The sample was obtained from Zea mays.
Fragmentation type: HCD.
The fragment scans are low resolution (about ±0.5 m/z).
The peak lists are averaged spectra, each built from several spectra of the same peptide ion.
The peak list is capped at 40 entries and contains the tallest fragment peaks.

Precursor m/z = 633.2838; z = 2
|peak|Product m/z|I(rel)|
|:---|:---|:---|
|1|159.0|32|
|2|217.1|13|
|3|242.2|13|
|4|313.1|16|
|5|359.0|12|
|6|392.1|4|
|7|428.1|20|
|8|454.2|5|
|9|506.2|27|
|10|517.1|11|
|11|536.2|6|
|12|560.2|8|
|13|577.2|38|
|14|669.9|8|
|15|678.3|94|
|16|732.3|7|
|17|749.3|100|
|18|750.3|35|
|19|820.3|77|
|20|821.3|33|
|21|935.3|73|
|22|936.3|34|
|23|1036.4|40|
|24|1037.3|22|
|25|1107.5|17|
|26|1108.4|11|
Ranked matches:
1. ASATDAATASDER: 0.99
Mods: none; Intensity explained: 90%; Order not shown by the fragments: A1-S2, S10-R13
Matched peaks: y7 at 749.3, y6 at 678.3, y8 at 820.3, y9 at 935.3, y10 at 1036.4, y5 at 577.2, y7 isotope at 750.3, y9 isotope at 936.3, y8 isotope at 821.3, b2 at 159.0, y4 at 506.2, y10 isotope at 1037.3, b5-H2O at 428.1, y11 at 1107.5, b4-H2O at 313.1, b6 at 517.1, y11 isotope at 1108.4